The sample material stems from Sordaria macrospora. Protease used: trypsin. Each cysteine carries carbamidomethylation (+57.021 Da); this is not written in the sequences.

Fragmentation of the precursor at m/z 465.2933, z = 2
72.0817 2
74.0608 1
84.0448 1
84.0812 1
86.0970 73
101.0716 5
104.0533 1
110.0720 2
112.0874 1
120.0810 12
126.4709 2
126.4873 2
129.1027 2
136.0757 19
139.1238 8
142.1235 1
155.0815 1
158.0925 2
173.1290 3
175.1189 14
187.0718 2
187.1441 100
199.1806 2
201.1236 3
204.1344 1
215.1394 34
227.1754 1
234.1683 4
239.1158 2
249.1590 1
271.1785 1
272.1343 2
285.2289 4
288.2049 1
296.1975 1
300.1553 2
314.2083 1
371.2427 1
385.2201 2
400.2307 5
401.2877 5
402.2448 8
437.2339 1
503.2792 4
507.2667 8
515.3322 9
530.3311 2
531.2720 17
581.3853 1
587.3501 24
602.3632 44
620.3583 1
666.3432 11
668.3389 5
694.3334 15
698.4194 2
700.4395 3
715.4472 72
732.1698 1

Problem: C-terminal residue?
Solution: Arginine, symbol R.

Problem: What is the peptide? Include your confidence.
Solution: TIISILNR
Assignment confidence: 99%
Not ruled out: nothing close

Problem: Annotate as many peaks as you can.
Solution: y1 = 175.1189; y3 = 402.2448; y4 = 515.3322; y5 = 602.3632; y6 = 715.4472; b2 = 215.1394; y1-NH3 = 158.0925; y2-NH3 = 272.1343; y3-NH3 = 385.2201; y6-NH3 = 698.4194; a1 = 74.0608; a2 = 187.1441; IS-CO internal = 173.1290; II-CO internal = 199.1806; IS internal = 201.1236; II internal = 227.1754; IIS-H2O internal = 296.1975; IIS internal = 314.2083; imm(L/I) = 86.0970; imm(R-NH3) = 112.0874
Probable second peptide in the scan: RVSGMYLGEILR, charge 3, m/z 465.26; its peaks: y2 = 288.2049; b4 = 400.2307; y3 = 401.2877; y4 = 530.3311; b5 = 531.2720; y5 = 587.3501; b6 = 694.3334; y6 = 700.4395